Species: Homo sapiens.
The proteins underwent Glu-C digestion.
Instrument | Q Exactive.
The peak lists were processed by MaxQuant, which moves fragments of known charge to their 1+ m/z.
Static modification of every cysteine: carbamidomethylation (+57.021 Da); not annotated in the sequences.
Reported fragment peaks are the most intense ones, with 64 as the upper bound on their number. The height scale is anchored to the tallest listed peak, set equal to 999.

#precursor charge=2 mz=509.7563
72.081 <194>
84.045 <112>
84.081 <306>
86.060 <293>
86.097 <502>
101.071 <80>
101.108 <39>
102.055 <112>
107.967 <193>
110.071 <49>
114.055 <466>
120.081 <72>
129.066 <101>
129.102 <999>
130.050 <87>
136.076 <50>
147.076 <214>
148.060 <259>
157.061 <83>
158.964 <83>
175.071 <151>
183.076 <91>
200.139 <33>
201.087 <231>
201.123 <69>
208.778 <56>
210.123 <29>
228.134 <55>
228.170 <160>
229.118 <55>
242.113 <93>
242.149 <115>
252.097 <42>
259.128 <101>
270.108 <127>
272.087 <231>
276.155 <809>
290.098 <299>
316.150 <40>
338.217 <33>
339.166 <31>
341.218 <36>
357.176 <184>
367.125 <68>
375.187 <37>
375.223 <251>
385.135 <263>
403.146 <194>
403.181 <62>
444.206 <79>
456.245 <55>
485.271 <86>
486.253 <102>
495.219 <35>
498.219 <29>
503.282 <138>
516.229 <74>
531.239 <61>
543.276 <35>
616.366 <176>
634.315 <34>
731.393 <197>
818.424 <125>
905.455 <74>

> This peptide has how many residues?
Residue count: 9.

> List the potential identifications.
1. (ac)-ASSDIQVKE [almost certain]

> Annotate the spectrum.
{"72.08": "imm. V", "84.05": "imm. E-H2O", "84.08": "imm. K-NH3", "86.06": "a1", "86.10": "imm. L/I", "101.07": "imm. Q", "101.11": "imm. K", "102.06": "imm. E", "114.06": "b1", "130.05": "y1-H2O", "147.08": "int SS-CO", "148.06": "y1", "157.06": "int SS-H2O", "175.07": "int SS", "183.08": "b2-H2O", "200.14": "int QV-CO", "201.09": "b2", "201.12": "int DI-CO", "228.13": "int QV", "228.17": "int VK", "229.12": "int DI", "242.15": "int IQ", "259.13": "y2-NH3", "270.11": "b3-H2O", "272.09": "int SSD-H2O", "276.16": "y2", "290.10": "int SSD", "316.15": "int SDI", "341.22": "int IQV", "357.18": "int DIQ", "375.22": "y3", "385.14": "b4-H2O", "403.15": "b4", "403.18": "int SSDI", "444.21": "int SDIQ", "456.25": "int DIQV", "485.27": "y4-H2O", "486.25": "y4-NH3", "498.22": "b5-H2O", "503.28": "y4", "516.23": "b5", "616.37": "y5", "731.39": "y6", "818.42": "y7", "905.46": "y8"}

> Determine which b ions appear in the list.
b1, b2, b4 and b5.

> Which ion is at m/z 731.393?
It is y6 at m/z 731.393: the last 6 residues (DIQVKE), charge 1+.